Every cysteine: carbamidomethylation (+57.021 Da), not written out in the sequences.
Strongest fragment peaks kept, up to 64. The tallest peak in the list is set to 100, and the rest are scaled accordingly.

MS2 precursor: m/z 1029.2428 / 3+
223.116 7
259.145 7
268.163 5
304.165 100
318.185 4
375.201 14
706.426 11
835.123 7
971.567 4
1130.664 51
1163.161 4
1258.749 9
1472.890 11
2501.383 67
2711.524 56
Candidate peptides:
1) GFVAPLPNCTTTGLAITLKPVLDKFGINK, 0.90
Modified residues: only the fixed ones
Chemical formula: C142H233N35O39S
Bonds covered: 7 of 28
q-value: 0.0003
Species: Nitrososphaera viennensis
Stretches of unproven order: G1-V3, P5-L6, P7-I16, T17-L18, P20-D23, K24-K29
Fragment ions: 304.165 (b3); 375.201 (b4); 706.426 (y6); 1130.664 (y10); 1258.749 (y11); 1472.890 (y13); 2501.383 (y23); 2711.524 (y25)

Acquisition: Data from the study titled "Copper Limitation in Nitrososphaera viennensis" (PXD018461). Sample: Nitrososphaera viennensis EN76. Sample details: strain: EN76; material: cells; treatment: copper limitation (TETA chelator); time: 13 days; extract: TRIzol protein extract. Cleavage enzyme: trypsin. Instrument | Q Exactive Plus. Peaks come from MaxQuant's processed lists, in which most multiply charged fragments are given as 1+.